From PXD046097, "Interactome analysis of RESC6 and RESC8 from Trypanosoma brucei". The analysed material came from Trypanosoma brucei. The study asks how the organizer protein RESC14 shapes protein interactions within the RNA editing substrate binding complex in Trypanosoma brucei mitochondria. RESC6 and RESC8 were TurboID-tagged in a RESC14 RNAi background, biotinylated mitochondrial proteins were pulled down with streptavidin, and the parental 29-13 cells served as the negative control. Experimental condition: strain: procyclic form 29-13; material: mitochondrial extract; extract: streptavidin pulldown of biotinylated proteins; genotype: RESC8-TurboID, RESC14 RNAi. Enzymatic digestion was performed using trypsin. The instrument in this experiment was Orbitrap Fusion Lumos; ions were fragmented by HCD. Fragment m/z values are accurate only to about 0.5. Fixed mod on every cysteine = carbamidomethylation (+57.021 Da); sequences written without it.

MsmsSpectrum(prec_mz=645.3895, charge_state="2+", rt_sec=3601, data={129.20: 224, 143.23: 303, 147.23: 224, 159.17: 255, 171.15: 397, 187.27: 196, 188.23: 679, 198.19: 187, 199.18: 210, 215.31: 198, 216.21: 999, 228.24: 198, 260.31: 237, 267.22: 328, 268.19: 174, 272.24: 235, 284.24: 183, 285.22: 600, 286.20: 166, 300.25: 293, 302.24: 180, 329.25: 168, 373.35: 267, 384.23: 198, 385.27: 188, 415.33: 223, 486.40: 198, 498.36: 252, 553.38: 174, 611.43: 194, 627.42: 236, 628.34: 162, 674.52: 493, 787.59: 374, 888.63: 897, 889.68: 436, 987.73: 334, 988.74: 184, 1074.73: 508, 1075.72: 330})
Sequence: NTSVTLSTLLLK 99%
Modified residues: none
Chemical formula: C57H104N14O19
Calculated mass: 1288.7602 Da
Intensity explained: 62%
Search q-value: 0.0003
Protein's organism: Trypanosoma brucei
Residues the ladder does not order: N1-T2, S7-T8
Peak annotations: 129.20 (y_1-H2O), 147.23 (y_1), 188.23 (a_2), 198.19 (b_2-H2O), 199.18 (b_2-NH3), 216.21 (b_2), 260.31 (y_2), 285.22 (b_3-H2O), 373.35 (y_3), 384.23 (b_4-H2O), 486.40 (y_4), 674.52 (y_6), 787.59 (y_7), 888.63 (y_8), 889.68 (y_8 isotope), 987.73 (y_9), 988.74 (y_9 isotope), 1074.73 (y_10), 1075.72 (y_10 isotope)